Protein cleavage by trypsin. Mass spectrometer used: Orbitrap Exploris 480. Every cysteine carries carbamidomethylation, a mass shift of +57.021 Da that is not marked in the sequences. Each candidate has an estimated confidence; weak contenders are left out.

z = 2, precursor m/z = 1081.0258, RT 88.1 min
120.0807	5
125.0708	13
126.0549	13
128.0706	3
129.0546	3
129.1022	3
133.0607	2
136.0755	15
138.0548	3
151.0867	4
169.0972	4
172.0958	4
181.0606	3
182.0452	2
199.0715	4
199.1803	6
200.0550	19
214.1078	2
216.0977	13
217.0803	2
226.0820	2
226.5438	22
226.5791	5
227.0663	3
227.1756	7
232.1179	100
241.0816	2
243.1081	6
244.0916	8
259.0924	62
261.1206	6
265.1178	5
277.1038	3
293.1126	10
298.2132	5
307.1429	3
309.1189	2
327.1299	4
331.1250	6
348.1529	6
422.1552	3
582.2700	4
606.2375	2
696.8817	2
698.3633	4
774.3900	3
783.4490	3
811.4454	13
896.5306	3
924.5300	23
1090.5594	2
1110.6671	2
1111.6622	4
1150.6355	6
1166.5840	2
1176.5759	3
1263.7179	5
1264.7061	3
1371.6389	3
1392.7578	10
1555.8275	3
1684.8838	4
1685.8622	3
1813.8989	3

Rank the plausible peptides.
1) LLAFSAAHLPEIEYEESQN, 99%

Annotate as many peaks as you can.
120.0807 imm F, 133.0607 y1, 136.0755 imm Y, 199.1803 a2, 227.1756 b2, 243.1081 y2-H2O, 244.0916 y2-NH3, 261.1206 y2, 298.2132 b3, 331.1250 y3-NH3, 348.1529 y3, 422.1552 int. EYE, 606.2375 y5, 696.8817 b13(2+), 783.4490 a8, 811.4454 b8, 924.5300 b9, 1150.6355 b11, 1263.7179 b12, 1392.7578 b13, 1555.8275 b14, 1684.8838 b15, 1813.8989 b16

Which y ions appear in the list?
y1, y2, y3 and y5.

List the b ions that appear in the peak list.
b2, b3, b8, b9, b11, b12, b13, b14, b15 and b16.

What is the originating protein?
Peptidase family protein (Ferpe_1345, H9UD29), residues 332 to 350.